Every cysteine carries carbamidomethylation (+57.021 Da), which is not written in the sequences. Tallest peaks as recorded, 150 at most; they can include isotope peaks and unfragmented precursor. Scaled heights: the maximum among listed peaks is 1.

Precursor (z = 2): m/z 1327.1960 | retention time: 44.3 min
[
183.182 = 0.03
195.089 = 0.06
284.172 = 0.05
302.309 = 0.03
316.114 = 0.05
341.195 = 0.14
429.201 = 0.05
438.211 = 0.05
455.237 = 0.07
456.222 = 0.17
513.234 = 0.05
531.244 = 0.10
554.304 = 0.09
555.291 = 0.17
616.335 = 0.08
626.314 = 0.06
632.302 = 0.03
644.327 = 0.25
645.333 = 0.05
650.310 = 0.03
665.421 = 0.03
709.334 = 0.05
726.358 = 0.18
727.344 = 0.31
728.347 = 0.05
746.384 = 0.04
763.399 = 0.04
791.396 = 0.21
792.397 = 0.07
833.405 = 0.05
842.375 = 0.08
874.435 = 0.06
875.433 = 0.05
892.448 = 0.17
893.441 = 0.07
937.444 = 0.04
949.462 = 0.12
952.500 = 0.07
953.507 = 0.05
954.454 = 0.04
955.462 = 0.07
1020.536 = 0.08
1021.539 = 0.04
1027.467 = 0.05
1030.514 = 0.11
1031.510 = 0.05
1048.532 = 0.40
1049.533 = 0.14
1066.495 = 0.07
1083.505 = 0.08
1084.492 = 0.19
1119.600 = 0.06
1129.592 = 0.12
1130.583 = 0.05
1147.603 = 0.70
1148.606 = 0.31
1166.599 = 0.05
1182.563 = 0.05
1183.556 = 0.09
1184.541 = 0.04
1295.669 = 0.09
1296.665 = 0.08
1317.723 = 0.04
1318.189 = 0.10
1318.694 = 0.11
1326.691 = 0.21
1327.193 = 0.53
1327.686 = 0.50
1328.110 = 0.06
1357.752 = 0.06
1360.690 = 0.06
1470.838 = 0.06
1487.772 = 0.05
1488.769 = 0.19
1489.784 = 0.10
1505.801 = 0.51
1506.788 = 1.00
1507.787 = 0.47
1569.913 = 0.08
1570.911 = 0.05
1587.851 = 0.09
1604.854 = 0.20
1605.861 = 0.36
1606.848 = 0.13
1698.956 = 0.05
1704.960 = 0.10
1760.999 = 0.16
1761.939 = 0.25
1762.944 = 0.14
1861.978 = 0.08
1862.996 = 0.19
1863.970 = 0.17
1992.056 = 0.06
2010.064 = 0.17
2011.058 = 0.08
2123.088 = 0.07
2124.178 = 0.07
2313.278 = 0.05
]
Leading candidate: SKGEELFTGVVPILVELDGDVN(deam)GHK - strong
Theoretical neutral mass: 2652.3647 Da | Mass error: +4.8 ppm | Matched intensity: 74% | Bonds covered: 17 of 24 | Observed mass: 2652.377 Da | Stretches of unproven order: S1-E5, P12-I13, G19-D20, H24-K25
Annotation: 1506.788 -> y14; 1147.603 -> b11; 1327.193 -> prec^2+; 1327.686 -> prec^2+ iso1; 1507.787 -> y14 iso1; 1048.532 -> b10; 1605.861 -> y15; 727.344 -> y7; 1148.606 -> b11 iso1; 1761.939 -> y17; 644.327 -> b6; 791.396 -> b7; 1084.492 -> y10; 1862.996 -> y18; 1488.769 -> y14-H2O; 2010.064 -> y19; 892.448 -> b8; 456.222 -> y4; 555.291 -> y5; 1762.944 -> y17 iso1; 1049.533 -> b10 iso1; 341.195 -> y3; 1129.592 -> b11-H2O; 949.462 -> b9; 1318.694 -> prec-H2O^2+ iso1; 1030.514 -> b10-H2O; 1489.784 -> y14-H2O iso1; 531.244 -> b5; 1318.189 -> prec-H2O^2+; 1183.556 -> y11; 1587.851 -> y15-H2O; 1569.913 -> b15; 1020.536 -> a10; 2011.058 -> y19 iso1; 842.375 -> y8; 616.335 -> a6; 955.462 -> y9; 1066.495 -> y10-H2O; 792.397 -> b7 iso1; 626.314 -> b6-H2O; 874.435 -> b8-H2O; 1357.752 -> b13; 1470.838 -> b14; 1992.056 -> y19-H2O; 195.089 -> int GH; 1031.510 -> b10-H2O iso1; 645.333 -> b6 iso1; 728.347 -> y7 iso1; 1570.911 -> b15 iso1; 1698.956 -> b16; 709.334 -> y7-H2O; 316.114 -> int GEE; 875.433 -> b8-H2O iso1; 513.234 -> b5-H2O; 429.201 -> int GEEL; 284.172 -> y2; 438.211 -> y4-H2O; 1021.539 -> a10 iso1; 763.399 -> a7; 937.444 -> y9-H2O

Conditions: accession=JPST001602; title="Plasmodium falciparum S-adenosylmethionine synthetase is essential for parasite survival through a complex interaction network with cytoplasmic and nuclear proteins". The sample: organism: Plasmodium falciparum; strain: NF54; extract: streptavidin pull-down of biotinylated proteins; method: nanoLC-MS/MS Orbitrap Exploris 480 DDA positive mode. Protease for the digest: trypsin. How were the ions fragmented? By HCD.